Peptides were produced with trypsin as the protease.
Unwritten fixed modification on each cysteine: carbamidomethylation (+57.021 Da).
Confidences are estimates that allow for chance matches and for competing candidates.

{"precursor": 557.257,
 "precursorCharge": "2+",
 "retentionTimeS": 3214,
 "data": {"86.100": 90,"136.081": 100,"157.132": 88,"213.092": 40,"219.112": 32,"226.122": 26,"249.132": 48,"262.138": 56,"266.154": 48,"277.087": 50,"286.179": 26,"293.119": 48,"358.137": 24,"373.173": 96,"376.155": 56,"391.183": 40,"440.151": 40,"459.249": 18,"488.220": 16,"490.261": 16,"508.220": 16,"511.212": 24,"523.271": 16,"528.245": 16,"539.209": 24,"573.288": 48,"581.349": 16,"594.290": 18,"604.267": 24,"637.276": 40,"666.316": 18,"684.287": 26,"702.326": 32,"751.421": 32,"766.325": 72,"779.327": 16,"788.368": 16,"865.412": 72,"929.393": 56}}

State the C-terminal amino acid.
K (lysine).

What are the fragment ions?
262.138  y2 +DK
391.183  y3 +E
637.276  y5 +M(ox)V
766.325  y6 +E
929.393  y7 +Y
373.173  y3-H2O
573.288  y5-CH4SO
702.326  y6-CH4SO
157.132  a2

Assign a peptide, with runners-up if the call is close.
ALYEM(ox)VEDK (99%)

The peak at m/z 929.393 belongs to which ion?
m/z 929.393: y7, the last 7 residues (YEMVEDK), charge 1+.